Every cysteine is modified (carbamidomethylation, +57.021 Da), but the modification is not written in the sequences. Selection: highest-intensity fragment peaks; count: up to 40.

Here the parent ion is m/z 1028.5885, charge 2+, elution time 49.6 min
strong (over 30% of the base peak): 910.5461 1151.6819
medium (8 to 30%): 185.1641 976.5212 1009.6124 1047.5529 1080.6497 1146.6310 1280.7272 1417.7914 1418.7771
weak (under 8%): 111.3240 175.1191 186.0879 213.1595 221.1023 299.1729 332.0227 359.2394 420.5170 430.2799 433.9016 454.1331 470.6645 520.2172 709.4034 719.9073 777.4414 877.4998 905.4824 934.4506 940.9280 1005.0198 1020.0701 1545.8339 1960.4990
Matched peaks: 175.1191: y1 +R | 359.2394: y3 +LA | 430.2799: y4 +A | 910.5461: y9 | 1009.6124: y10 +V | 1080.6497: y11 +A | 1151.6819: y12 +A | 1280.7272: y13 +E | 1417.7914: y14 +H | 709.4034: y14++ | 1545.8339: y15 +Q | 213.1595: b2 +VL | 905.4824: b8 | 976.5212: b9 +A | 1047.5529: b10 +A | 1146.6310: b11 +V | 185.1641: a2 | 1020.0701: precursor-NH3++ | 186.0879: int(GQ) | 299.1729: int(LGQ)
Likeliest peptide: VLGQLQHEAAVPQLAAALAR [secure, 99%]
Elemental formula: C91H154N28O26
Theoretical neutral mass: 2055.1589 Da
Precursor mass error: +1.7 ppm
Explained intensity: 83%
Bond coverage: 11 of 19
Neutral mass: 2055.162 Da

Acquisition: Sample origin: Homo sapiens. The spectra were recorded with HCD fragmentation.